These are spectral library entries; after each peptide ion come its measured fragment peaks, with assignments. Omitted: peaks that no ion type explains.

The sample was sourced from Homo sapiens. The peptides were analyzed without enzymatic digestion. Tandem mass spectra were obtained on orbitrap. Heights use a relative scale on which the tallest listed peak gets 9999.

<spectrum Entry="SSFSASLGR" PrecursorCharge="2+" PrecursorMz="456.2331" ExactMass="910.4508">
<mzs>86.097 120.081 131.082 147.077 158.093 159.077 175.072 175.119 207.113 217.099 232.141 235.108 304.129 345.228 432.257 503.295 572.313 590.326 719.386 737.395</mzs>
<intensities>1236 8944 601 2064 253 360 1521 1000 1577 439 487 1028 1286 469 3032 4875 638 9999 276 4116</intensities>
<annotation>"immonium L/I" "immonium F" "internal SA-CO" "a(2)" "y(1)-NH3" "internal SA" "b(2)" "y(1)" "internal SF-CO" "internal SF-H2O" "y(2)" "internal SF" "b(3)-H2O" "y(3)" "y(4)" "y(5)" "y(6)-H2O" "y(6)" "y(7)-H2O" "y(7)"</annotation>
</spectrum>
Estimated confidence: very strong

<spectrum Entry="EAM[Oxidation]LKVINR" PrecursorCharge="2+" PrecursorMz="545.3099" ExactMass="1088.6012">
<mzs>84.081 86.097 102.056 173.093 175.120 201.088 330.112 348.123 501.317 629.410 742.495 889.526 896.565 960.567</mzs>
<intensities>3304 9999 2585 3152 5939 1449 4285 2572 9740 8592 4996 5209 2144 3201</intensities>
<annotation>"immonium K-NH3" "immonium L/I" "a(1)" "a(2)" "y(1)" "b(2)" "b(3)-H2O" "b(3)" "y(4)" "y(5)" "y(6)" "y(7)" "y(8)-CH4SO" "y(8)"</annotation>
</spectrum>
Estimated confidence: very strong

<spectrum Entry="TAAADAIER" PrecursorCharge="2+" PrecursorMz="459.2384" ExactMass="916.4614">
<mzs>74.061 84.045 86.097 115.087 143.083 145.097 155.081 173.093 175.119 244.129 488.284 674.349 745.384</mzs>
<intensities>1880 1021 7348 1103 897 8227 1052 7841 2859 1517 3869 4450 9999</intensities>
<annotation>"a(1)" "immonium E-H2O" "immonium L/I" "internal AA-CO" "internal AA" "a(2)" "b(2)-H2O" "b(2)" "y(1)" "b(3)" "y(4)" "y(6)" "y(7)"</annotation>
</spectrum>
Estimated confidence: very strong

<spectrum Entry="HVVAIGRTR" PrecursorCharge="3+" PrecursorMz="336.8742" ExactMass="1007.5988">
<mzs>72.082 86.097 110.072 112.088 143.118 158.093 171.113 171.149 175.119 199.144 209.140 237.135 270.181 301.691 318.192 407.242 472.264 489.289 585.348 602.374 656.385 673.412 772.479 871.548 1008.606</mzs>
<intensities>1149 915 4758 184 224 215 245 573 570 335 2351 889 214 210 134 477 964 269 545 238 859 561 8285 7592 9999</intensities>
<annotation>"immonium V" "immonium L/I" "immonium H" "immonium R-NH3" "internal VA-CO" "y(1)-NH3" "internal VA" "internal VV-CO" "y(1)" "internal VV" "a(2)" "b(2)" "internal VVA" "y(5)^2" "b(3)-H2O" "b(4)" "y(4)-NH3" "y(4)" "y(5)-NH3" "y(5)" "y(6)-NH3" "y(6)" "y(7)" "y(8)" "precursor"</annotation>
</spectrum>
Estimated confidence: very strong